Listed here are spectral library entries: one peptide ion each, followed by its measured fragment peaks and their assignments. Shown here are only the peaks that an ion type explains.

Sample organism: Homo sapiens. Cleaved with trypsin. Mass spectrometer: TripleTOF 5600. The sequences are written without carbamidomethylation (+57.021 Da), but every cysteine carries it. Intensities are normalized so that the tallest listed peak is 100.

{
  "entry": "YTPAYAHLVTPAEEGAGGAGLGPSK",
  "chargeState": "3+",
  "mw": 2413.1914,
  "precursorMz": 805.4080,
  "mz_array": [388.223, 399.219, 501.309, 558.329, 640.320, 686.387, 743.418, 814.451, 853.452, 871.467, 1016.532, 1075.561, 1129.553, 1200.605, 1285.685, 1297.652, 1398.700],
  "intensity_array": [78, 21, 25, 73, 20, 39, 71, 49, 49, 100, 27, 48, 51, 24, 24, 29, 27],
  "assignment": ["y4", "y10-NH3++", "y5", "y6", "y15-H2O++", "y8", "y9", "y10", "y11-H2O", "y11", "b9", "y23++", "y13", "y14", "b12", "y15", "y16"]
}
Confidence in the match: very strong